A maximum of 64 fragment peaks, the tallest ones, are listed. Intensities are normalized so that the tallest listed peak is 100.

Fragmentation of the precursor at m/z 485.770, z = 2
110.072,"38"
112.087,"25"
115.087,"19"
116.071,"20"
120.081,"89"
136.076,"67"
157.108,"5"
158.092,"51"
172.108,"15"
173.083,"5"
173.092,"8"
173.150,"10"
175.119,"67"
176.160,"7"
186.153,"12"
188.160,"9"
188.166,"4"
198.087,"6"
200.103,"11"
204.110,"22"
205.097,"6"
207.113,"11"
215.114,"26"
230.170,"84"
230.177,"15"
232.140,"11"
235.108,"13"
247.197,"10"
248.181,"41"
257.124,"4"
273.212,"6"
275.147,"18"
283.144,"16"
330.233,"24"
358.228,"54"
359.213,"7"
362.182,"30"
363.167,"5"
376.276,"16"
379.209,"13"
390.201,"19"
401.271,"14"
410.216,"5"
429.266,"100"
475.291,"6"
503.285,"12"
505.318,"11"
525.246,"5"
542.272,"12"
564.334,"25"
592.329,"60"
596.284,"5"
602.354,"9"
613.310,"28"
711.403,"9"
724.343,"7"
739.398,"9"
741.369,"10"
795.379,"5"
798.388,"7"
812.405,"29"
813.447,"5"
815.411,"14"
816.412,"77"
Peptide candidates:
1. (+229.16)-GAAYGFR (0.70)
2. (+229.16)-GAAYFGR (0.10)
3. something else (0.20)
Peaks accounted for, assuming the first: y1 +R at 175.12, y3 +GF at 379.21, y4 +Y at 542.27, y5 +A at 613.31, b2 +(+229.16)-GA at 358.23, b3 +A at 429.27, b4 +Y at 592.33, y1-H2O at 157.11, y1-NH3 at 158.09, y3-NH3 at 362.18, y4-NH3 at 525.25, y5-NH3 at 596.28, a2 at 330.23, a3 at 401.27, a4 at 564.33, internal GF at 205.10, internal AY-CO at 207.11, internal AY at 235.11, internal AAYG at 363.17, imm R-NH3 at 112.09, imm F at 120.08, imm Y at 136.08, whole tag at 230.17

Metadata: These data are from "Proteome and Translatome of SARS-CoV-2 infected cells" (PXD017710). The sample comes from Homo sapiens. The sample: run type: fraction series; material: cells; fraction: 4. The protease used was trypsin. Which instrument and fragmentation? Q Exactive HF and HCD.